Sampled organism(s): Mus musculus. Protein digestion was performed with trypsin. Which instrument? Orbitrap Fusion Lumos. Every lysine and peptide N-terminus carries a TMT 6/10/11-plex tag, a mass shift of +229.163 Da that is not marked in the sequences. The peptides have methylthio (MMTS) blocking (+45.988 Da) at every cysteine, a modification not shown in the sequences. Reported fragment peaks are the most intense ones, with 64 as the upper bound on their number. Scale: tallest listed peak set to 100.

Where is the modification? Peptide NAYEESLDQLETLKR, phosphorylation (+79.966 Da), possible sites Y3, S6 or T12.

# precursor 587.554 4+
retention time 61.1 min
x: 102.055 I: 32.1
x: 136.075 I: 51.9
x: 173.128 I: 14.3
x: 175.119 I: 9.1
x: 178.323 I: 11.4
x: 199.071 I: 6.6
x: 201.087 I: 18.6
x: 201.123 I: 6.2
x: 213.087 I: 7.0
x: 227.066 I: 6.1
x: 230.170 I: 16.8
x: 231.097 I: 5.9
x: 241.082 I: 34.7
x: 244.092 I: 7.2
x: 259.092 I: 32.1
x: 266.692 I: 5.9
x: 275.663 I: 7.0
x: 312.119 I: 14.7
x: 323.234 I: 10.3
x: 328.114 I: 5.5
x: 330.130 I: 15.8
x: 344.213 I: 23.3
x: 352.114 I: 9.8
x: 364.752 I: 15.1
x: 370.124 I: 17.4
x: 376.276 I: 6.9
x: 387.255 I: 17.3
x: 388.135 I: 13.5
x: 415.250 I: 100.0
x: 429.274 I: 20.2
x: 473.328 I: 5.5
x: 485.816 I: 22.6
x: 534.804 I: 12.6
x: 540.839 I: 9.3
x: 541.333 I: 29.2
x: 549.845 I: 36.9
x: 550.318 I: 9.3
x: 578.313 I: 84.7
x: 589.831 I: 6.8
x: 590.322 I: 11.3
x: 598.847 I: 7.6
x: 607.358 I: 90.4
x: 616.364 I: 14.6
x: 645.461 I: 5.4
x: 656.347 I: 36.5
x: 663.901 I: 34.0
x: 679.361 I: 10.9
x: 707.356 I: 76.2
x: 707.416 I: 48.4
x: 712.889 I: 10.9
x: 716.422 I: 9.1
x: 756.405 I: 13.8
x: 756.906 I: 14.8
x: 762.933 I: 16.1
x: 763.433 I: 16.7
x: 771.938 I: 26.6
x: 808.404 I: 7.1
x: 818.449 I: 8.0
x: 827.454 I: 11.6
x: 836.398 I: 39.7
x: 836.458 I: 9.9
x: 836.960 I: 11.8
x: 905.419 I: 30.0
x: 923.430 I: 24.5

The site of modification is T12; the peptide is NAYEESLDQLET(+79.97)LKR. On the basis of y(6)++ at 534.804, y(8)++ at 656.347 and b(6) at 923.430, the site that fits is T12, not S6. The ions b(3) at 578.313, b(4) at 707.356 and b(5) at 836.398 fit T12 and not Y3.

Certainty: very strong
Fragment annotation: 102.055 [imm. E], 136.075 [imm. Y], 173.128 [internal-SL-CO], 175.119 [y(1)], 201.123 [internal-SL], 230.170 [cleaved tag], 231.097 [internal-EE-CO], 241.082 [internal-EE-H2O], 244.092 [internal-DQ], 259.092 [internal-EE], 266.692 [y(2)++], 323.234 [y(3)++], 344.213 [b(1)], 364.752 [y(4)-H3PO4++], 387.255 [a(2)], 415.250 [b(2)], 429.274 [y(5)-H3PO4++], 485.816 [y(6)-H3PO4++], 534.804 [y(6)++], 549.845 [y(7)-H3PO4++], 550.318 [a(3)], 578.313 [b(3)], 589.831 [y(7)-H2O++], 590.322 [y(7)-NH3++], 607.358 [y(8)-H3PO4++], 645.461 [y(3)], 656.347 [y(8)++], 663.901 [y(9)-H3PO4++], 679.361 [a(4)], 707.356 [b(4)], 707.416 [y(10)-H3PO4++], 712.889 [y(9)++], 756.405 [y(10)++], 756.906 [y(10)++ iso1], 771.938 [y(11)-H3PO4++], 808.404 [a(5)], 836.398 [b(5)], 836.458 [y(12)-H3PO4++], 836.960 [y(12)-H3PO4++ iso1], 905.419 [b(6)-H2O], 923.430 [b(6)]